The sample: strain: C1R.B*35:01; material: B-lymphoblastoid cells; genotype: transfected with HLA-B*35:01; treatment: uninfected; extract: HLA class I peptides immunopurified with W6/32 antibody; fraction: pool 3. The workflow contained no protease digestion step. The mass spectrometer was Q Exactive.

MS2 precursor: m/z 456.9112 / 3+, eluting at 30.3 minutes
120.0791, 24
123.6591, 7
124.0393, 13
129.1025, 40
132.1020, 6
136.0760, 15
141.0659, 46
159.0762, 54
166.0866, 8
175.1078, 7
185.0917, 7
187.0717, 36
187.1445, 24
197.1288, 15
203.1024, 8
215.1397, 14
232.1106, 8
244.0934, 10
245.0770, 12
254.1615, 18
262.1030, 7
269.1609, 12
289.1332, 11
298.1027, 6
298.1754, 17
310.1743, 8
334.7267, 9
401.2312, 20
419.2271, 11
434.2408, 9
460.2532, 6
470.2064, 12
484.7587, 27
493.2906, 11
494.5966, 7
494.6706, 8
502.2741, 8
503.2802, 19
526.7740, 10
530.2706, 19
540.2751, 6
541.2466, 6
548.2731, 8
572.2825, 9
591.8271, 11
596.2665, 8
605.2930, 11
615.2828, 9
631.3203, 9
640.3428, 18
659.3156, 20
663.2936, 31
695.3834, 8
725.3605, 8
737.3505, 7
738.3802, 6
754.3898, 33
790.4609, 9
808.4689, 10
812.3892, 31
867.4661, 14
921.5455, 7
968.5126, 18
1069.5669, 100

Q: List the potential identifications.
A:
1) GEITTLNHKLQD 99%

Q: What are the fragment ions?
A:
262.1030	y2 +QD
503.2802	y4 +KL
640.3428	y5 +H
754.3898	y6 +N
867.4661	y7 +L
434.2408	y7²⁺
968.5126	y8 +T
484.7587	y8²⁺
1069.5669	y9 +T
591.8271	y10²⁺ +I
187.0717	b2 +GE
244.0934	y2-H2O
245.0770	y2-NH3
737.3505	y6-NH3
526.7740	y9-NH3²⁺
159.0762	a2
493.2906	int LNHK

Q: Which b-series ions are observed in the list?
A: b2.

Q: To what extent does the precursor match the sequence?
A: From the calculated m/z, 456.9088, an error of +5.3 ppm follows.

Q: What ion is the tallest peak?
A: You are looking at y9 at m/z 1069.5669, which corresponds to the last 9 residues (TTLNHKLQD), charge 1+.

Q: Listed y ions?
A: y2, y4, y5, y6, y7, y8, y9 and y10.